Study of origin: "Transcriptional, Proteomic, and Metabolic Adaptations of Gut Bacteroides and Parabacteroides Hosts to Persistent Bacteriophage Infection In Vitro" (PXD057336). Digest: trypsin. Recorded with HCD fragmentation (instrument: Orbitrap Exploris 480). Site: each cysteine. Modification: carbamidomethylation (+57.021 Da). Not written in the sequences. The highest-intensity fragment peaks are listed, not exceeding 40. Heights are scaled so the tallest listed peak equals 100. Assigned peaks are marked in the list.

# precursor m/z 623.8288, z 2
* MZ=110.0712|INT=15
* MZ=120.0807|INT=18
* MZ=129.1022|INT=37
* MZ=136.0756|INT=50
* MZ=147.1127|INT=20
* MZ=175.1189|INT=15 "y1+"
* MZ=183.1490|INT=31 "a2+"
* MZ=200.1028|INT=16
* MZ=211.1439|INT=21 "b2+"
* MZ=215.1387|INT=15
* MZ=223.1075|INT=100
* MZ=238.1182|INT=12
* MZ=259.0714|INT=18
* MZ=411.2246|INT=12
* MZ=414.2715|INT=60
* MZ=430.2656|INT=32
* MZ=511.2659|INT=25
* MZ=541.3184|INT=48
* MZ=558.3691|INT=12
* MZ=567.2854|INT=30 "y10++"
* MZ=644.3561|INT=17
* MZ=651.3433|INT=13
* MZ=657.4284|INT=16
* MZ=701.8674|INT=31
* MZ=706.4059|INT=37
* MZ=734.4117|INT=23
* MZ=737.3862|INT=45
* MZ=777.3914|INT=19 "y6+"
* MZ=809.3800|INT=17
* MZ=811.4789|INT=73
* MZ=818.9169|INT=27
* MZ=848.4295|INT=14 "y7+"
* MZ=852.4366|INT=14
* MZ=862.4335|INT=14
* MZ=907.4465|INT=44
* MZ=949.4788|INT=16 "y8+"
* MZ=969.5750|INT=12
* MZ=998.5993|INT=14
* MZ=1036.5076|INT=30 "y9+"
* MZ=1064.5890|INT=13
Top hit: LPSTASILCER
Est. probability: 99%
Mods: only the fixed ones | Calculated mass: 1245.6387 Da | Precursor error: +3.5 ppm | Matched intensity: 16% | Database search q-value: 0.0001 | Residues the ladder does not order: S6-E10